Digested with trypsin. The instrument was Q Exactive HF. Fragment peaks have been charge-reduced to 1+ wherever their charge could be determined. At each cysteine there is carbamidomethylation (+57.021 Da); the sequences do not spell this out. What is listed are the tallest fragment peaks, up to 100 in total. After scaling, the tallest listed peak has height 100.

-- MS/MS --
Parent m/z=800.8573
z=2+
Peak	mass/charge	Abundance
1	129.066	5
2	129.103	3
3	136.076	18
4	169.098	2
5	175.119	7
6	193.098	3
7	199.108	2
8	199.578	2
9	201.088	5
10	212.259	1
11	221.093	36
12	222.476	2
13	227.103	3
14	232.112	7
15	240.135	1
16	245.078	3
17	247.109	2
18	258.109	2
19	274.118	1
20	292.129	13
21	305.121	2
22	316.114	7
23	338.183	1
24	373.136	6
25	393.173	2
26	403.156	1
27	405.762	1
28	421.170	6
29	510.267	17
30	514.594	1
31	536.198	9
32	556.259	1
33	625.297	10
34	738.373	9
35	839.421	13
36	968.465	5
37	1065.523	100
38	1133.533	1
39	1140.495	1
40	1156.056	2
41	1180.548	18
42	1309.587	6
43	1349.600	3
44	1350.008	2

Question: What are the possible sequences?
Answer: YGAEDPETIDTAYR, probability 0.99

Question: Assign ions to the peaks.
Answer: internal GA at 129.066, Y immonium at 136.076, y1 at 175.119, a2 at 193.098, internal PE-CO at 199.108, internal AE at 201.088, b2 at 221.093, internal PE at 227.103, internal ED at 245.078, internal GAE at 258.109, b3-H2O at 274.118, b3 at 292.129, internal AED at 316.114, y2 at 338.183, internal GAED at 373.136, a4 at 393.173, b4-H2O at 403.156, b4 at 421.170, y4 at 510.267, b5 at 536.198, internal PETID at 556.259, y5 at 625.297, y6 at 738.373, y7 at 839.421, y8 at 968.465, y9 at 1065.523, y10 at 1180.548, y11 at 1309.587